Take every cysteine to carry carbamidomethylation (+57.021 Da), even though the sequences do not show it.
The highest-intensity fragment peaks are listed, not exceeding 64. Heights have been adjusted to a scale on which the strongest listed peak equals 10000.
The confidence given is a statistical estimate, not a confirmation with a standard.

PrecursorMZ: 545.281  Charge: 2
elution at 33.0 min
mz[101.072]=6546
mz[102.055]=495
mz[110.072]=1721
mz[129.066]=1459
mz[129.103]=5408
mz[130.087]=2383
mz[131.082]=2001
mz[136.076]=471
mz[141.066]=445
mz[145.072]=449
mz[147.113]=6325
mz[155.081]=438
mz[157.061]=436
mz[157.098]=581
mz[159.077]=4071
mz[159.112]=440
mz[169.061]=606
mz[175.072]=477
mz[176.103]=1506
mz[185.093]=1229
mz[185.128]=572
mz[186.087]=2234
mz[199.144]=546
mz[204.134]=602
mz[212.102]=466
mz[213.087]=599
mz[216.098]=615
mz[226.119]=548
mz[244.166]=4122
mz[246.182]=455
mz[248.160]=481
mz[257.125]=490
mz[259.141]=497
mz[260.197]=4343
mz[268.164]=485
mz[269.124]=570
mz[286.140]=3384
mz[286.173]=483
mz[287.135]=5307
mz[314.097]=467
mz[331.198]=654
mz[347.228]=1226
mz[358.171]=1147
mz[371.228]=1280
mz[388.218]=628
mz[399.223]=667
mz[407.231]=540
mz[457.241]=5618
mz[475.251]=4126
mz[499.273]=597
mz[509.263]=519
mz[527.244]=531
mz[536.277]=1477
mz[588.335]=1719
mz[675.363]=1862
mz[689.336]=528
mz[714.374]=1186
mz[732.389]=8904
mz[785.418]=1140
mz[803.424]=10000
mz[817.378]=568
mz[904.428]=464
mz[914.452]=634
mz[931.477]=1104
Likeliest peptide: TGQAGSLSGSPK
Confidence: very strong, 99%
Mods: none
Explained intensity: 76%
Bond coverage: 10 of 11
Protein's organism: Homo sapiens
Observed mass: 1088.547 Da
Stretches of unproven order: T1-G2
Fragment annotation:
- 101.072: immonium Q
- 129.066: internal-AG
- 129.103: y1-18
- 130.087: y1-17
- 131.082: a2
- 141.066: b2-18
- 147.113: y1
- 157.098: internal-SP-28
- 159.077: b2
- 185.093: internal-SP
- 186.087: internal-GQ
- 216.098: internal-AGS
- 244.166: y2
- 257.125: internal-GQA
- 259.141: a3
- 269.124: b3-18
- 287.135: b3
- 331.198: y3
- 358.171: b4
- 388.218: y4
- 457.241: y5-18
- 475.251: y5
- 536.277: precursor-18^2
- 588.335: y6
- 675.363: y7
- 714.374: y8-18
- 732.389: y8
- 785.418: y9-18
- 803.424: y9
- 914.452: y10-17
- 931.477: y10

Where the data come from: Source organism: Homo sapiens. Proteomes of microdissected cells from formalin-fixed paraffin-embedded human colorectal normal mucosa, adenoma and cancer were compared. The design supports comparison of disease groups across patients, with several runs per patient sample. Recorded for this sample: material: colorectal tissue, microdissected cells (FFPE); clinical group: adenoma. The enzyme used for digestion was trypsin. Fragmentation type: HCD.